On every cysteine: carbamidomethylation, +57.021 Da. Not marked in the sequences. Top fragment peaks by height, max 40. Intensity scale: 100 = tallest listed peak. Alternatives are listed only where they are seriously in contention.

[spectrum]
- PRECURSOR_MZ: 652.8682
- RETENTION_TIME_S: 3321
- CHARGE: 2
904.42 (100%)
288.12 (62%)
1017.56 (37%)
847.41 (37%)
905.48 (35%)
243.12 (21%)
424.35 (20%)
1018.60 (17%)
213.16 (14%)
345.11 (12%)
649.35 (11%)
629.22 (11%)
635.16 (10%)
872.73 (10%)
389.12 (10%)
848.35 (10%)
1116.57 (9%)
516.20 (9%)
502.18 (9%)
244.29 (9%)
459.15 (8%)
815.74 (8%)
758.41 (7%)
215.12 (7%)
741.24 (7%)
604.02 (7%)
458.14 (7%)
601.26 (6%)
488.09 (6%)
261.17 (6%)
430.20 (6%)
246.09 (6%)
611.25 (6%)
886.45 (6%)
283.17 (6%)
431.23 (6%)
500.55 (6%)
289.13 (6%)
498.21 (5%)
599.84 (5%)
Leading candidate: GMVIGPTFLLEK - 99%
Mods: none | Calculated monoisotopic mass: 1303.7210 Da | Precursor error: +0.7 ppm | Cleavages seen: 7 of 11 | Protein match: Cyclic pyranopterin monophosphate synthase (moaC, O05520) | Position in protein: 138-149
Explained peaks:
288.12	b3+
389.12	y3+
424.35	y7++
430.20	a5+
458.14	b5+
502.18	y4+
649.35	y5+
847.41	y7+
848.35	y7+ M+1
886.45	y8-H2O+
904.42	y8+
905.48	y8+ M+1
1017.56	y9+
1018.60	y9+ M+1
1116.57	y10+

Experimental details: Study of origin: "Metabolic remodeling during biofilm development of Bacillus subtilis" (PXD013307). The sample was obtained from Bacillus subtilis subsp. subtilis NCIB 3610 = ATCC 6051 = DSM 10. Conditions of this sample: strain: NCIB 3610; material: pellicle biofilm cells; time: 32 h. enzyme=trypsin. Peptide fragmentation: HCD. Low-resolution MS/MS; allow 0.5 m/z on fragment masses.